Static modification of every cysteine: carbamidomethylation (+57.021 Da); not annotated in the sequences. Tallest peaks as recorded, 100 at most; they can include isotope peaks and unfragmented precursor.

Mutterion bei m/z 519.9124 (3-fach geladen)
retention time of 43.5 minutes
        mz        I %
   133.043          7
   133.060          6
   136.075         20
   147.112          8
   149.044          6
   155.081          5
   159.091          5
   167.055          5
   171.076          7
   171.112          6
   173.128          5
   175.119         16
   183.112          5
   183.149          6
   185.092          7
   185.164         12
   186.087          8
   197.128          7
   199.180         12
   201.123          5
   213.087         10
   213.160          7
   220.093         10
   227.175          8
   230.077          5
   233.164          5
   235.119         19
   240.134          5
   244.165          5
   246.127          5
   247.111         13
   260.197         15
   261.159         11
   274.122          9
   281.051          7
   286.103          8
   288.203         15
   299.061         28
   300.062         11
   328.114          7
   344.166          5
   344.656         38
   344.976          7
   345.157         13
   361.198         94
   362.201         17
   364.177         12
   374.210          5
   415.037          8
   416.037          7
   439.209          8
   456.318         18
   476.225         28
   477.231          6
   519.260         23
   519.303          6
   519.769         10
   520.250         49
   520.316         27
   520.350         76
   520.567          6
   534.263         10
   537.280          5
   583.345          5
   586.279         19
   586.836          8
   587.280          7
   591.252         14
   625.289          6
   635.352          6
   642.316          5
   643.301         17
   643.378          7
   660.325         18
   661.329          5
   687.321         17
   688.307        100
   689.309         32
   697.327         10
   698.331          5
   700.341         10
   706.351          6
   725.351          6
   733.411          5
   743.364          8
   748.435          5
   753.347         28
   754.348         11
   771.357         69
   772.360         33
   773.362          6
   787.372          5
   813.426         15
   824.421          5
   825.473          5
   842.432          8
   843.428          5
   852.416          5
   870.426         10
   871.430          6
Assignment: HPFGFGQVPDN(+0.98)WR, 0.99
Modified residues: deamidation on N11
Molecular formula: C73H96N20O19
Mass error: -0.4 ppm
Intensity explained: 50%
Protein: Lysyl oxidase homolog 1 (LOXL1, Q08397)
Protein positions: 117-129
Order not fixed by the main ion series: H1-P2, F3-G4
Matched peaks: 175.119: y1, 361.198: y2, 476.225: y3, 591.252: y4, 688.307: y5, 344.656: y5++, 787.372: y6, 235.119: b2, 439.209: b4, 586.279: b5, 643.301: b6, 771.357: b7, 870.426: b8, 364.177: b3-H2O, 625.289: b6-H2O, 753.347: b7-H2O, 852.416: b8-H2O, 743.364: a7, 842.432: a8, 185.092: internal PD-CO, 186.087: internal GQ, 197.128: internal VP, 213.087: internal PD, 328.114: internal PDN(+0.98), 159.091: immonium W, 345.157: y5++ M+1, 362.201: y2 M+1, 477.231: y3 M+1, 587.280: b5 M+1, 689.309: y5 M+1, 754.348: b7-H2O M+1, 772.360: b7 M+1, 773.362: b7 M+2, 871.430: b8 M+1

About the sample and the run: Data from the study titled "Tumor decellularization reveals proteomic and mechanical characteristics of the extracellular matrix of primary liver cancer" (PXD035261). Organism: Homo sapiens. Digestion enzyme: trypsin. For these measurements the instrument was Orbitrap Fusion Lumos and fragmentation was done by HCD.